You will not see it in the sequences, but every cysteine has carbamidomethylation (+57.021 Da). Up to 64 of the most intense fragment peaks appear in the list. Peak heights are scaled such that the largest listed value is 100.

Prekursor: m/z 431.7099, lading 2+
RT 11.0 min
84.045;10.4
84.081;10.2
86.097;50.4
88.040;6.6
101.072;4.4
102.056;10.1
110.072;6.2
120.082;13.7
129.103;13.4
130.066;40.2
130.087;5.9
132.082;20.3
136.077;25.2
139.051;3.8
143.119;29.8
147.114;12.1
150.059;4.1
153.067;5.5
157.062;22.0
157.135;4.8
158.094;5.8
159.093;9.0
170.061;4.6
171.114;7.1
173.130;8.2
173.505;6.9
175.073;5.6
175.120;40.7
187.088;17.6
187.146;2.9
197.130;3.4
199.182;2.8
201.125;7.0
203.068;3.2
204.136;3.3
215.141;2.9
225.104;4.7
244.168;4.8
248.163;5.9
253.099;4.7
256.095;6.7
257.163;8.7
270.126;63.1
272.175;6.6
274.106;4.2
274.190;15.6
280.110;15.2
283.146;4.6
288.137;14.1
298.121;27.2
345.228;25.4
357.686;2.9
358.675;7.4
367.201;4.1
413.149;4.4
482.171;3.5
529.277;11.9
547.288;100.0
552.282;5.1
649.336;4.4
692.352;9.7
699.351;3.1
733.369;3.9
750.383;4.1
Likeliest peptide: EWDSAVR (prob. 95%)
Formula: C37H55N11O13 | Mass error: +8.3 ppm | Explained intensity: 39% | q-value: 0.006 | Protein: ADP-ribose pyrophosphatase (YSA1, Q01976) | Position in protein: 63-69 | Residues whose order the peaks leave open: D3-S4
Annotated peaks: y1 +R = 175.120; y2 +V = 274.190; y3 +A = 345.228; y5 +DS = 547.288; y6 +W = 733.369; y1-NH3 = 158.094; y2-NH3 = 257.163; y5-H2O = 529.277; y6-NH3++ = 358.675; b2-H2O = 298.121; b3-H2O = 413.149; a1 = 102.056; a2 = 288.137; int(DSA-H2O) = 256.095; int(DSA) = 274.106; imm E-H2O = 84.045; imm D = 88.040; imm W = 159.093

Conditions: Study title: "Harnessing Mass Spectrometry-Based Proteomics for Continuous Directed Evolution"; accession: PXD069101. The sample under study is from Saccharomyces cerevisiae. Recorded for this sample: method: nano C18 LC, Orbitrap Fusion DDA, label-free. Cleavage enzyme: trypsin. The peptide ions were fragmented by HCD.